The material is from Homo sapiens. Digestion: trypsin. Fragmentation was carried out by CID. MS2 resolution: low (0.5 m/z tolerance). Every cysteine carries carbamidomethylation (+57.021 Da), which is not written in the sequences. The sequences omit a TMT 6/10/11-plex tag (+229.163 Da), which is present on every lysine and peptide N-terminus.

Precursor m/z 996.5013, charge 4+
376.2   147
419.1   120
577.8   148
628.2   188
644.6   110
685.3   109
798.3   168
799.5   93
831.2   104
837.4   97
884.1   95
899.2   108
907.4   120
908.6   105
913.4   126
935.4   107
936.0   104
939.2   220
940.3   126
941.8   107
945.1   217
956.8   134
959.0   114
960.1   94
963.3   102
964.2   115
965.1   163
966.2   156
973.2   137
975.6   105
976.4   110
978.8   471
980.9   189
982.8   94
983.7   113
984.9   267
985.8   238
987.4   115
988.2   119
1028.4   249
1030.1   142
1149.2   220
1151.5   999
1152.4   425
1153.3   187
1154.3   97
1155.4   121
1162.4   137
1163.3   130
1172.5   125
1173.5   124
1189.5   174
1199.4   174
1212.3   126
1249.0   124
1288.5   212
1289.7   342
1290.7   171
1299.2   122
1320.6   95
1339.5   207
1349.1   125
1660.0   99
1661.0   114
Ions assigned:
| m/z | ion |
|---|---|
| 419.1 | y(3) +MLR |
| 939.2 | y(8) |
| 1151.5 | y(10) +PD |
| 1288.5 | y(11) +H |
| 644.6 | y(11)++ |
| 1030.1 | y(19)++ |
| 1162.4 | y(21)++ +HQ |
| 628.2 | b(4) |
| 685.3 | b(5) +G |
| 798.3 | b(6) +L |
| 913.4 | b(7) +D |
| 1028.4 | b(8) +D |
| 1172.5 | b(10) +SG |
| 1149.2 | b(20)++ |
| 1289.7 | b(23)-H2O++ |
| 940.3 | y(8) M+1 |
| 1152.4 | y(10) M+1 |
Peptide: VSIVGLDDSGFLQVHQEGGEVVTVHPDGNSFDMLR (high)
Mods: only the fixed ones
Calculated monoisotopic mass: 3981.9734 Da
Mass error: +0.7 ppm
Matched intensity: 38%
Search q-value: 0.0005
Source protein: Biotin--protein ligase (HLCS, P50747)
Location: 684-718
Residues the ladder does not order: V1-V4, S9-G10, F11-V14, H15-Q16, E17-E20, V21-V24, P26-D27, G28-D32, M33-R35